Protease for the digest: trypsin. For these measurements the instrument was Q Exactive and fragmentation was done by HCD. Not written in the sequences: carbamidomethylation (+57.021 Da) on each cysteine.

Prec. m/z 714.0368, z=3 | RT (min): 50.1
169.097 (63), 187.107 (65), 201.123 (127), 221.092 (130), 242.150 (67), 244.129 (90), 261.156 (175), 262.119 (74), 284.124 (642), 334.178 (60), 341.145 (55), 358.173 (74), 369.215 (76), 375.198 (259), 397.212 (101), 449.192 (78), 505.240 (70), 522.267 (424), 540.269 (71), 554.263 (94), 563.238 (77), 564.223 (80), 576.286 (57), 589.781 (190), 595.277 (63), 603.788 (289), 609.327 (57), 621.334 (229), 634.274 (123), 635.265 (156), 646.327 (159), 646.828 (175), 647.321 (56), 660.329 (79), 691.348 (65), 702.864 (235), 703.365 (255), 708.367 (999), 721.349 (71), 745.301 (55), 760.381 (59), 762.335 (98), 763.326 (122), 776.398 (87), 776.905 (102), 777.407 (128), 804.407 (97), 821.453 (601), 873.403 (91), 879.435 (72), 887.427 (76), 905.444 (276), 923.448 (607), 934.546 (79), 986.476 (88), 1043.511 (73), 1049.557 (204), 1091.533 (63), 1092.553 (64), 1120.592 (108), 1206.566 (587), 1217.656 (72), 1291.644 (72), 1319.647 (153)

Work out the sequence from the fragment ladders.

Precursor neutral mass is 2139.089 Da (m/z 714.0368, charge state 3+).

y series, C-terminal end first, starting from the mass of water plus a proton (19.018):
y2 261.156: +242.138 = maybe E + L/I, or K + N; order not shown
y3 375.198: +114.042 = N
y4 522.267: +147.069 = F
y5 621.334: +99.067 = V
y6 708.367: +87.033 = S
y7 821.453: +113.086 = L/I
y8 934.546: +113.093 = L/I
y9 1049.557: +115.011 = D
y10 1120.592: +71.035 = A
y11 1217.656: +97.064 = P
Subtracting the last y ion from MH+: 922.44 = residues left unassigned

With a proton (1.007) as the starting point, the b ladder from the N-terminus reads:
b2 221.092: +220.085 = maybe G + Y; order not shown
b3 334.178: +113.086 = L/I
b? 721.349: +387.171 = residues left unassigned
b? 923.448: +202.099 = maybe T + T
b? 1091.533: +168.085 = maybe A + P; order not shown
b? 1206.566: +115.033 = D
b? 1319.647: +113.081 = L/I

Together the steps give (220.085 Da)L(387.171 Da)(202.099 Da)PADLLSVFN(242.138 Da), with each open stretch written as its mass. Each L may be isoleucine.

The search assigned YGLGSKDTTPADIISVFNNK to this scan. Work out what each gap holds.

- YG: calculated 220.085, observed 220.085
- GSKD: calculated 387.175, observed 387.171
- TT: calculated 202.095, observed 202.099
- NK: calculated 242.138, observed 242.138
Calculated mass 2139.085 Da; observed 2139.089 Da.

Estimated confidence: 99%
Marked peaks: y2 (261.156); y3 (375.198); y4 (522.267); y5 (621.334); y6 (708.367); y7 (821.453); y8 (934.546); y9 (1049.557); y10 (1120.592); y11 (1217.656); y11^2 (609.327); b2 (221.092); b3 (334.178); b7 (721.349); b9 (923.448); b11 (1091.533); b12 (1206.566); b12^2 (603.788); b13 (1319.647); b13^2 (660.329); b15^2 (760.381); y2-NH3 (244.129); y3-NH3 (358.173); y4-NH3 (505.240); y6-NH3 (691.348); b9-H2O (905.444); b12-NH3^2 (595.277); a13 (1291.644); int PA (169.097); int SV (187.107); int IS (201.123); int FN (262.119); int PAD (284.124)